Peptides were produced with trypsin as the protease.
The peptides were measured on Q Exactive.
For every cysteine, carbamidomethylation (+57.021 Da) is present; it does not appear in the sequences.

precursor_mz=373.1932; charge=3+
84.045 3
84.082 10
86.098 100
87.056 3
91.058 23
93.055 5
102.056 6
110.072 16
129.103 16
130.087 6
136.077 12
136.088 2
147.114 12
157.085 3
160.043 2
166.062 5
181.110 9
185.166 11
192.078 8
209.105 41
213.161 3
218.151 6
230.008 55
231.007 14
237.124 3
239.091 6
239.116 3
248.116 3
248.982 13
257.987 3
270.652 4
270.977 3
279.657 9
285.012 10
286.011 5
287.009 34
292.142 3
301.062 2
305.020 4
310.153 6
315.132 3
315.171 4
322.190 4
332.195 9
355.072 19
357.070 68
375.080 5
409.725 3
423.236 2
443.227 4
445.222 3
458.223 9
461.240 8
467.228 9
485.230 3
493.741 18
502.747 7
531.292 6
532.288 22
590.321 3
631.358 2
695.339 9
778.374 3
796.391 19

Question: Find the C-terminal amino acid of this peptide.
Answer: Lysine, symbol K.

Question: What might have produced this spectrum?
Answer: IAHTYAENAK - 99%

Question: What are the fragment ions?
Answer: 84.045 -> immonium E-H2O, 84.082 -> immonium K-NH3, 86.098 -> immonium L/I, 87.056 -> immonium N, 102.056 -> immonium E, 110.072 -> immonium H, 129.103 -> y1-H2O, 130.087 -> y1-NH3, 136.077 -> immonium Y, 147.114 -> y1, 218.151 -> y2, 292.142 -> internal AHT-H2O, 310.153 -> internal AHT, 315.132 -> internal AEN, 315.171 -> y3-NH3, 322.190 -> b3, 332.195 -> y3, 423.236 -> b4, 443.227 -> y4-H2O, 458.223 -> y8-H2O++, 461.240 -> y4, 467.228 -> y8++, 493.741 -> y9-H2O++, 502.747 -> y9++, 695.339 -> y6, 778.374 -> y7-H2O, 796.391 -> y7

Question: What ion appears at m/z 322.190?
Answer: The ion at m/z 322.190 is b3, corresponding to the first 3 residues (IAH), charge 1+.

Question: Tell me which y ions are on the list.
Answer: y1, y2, y3, y4, y6, y7, y8 and y9.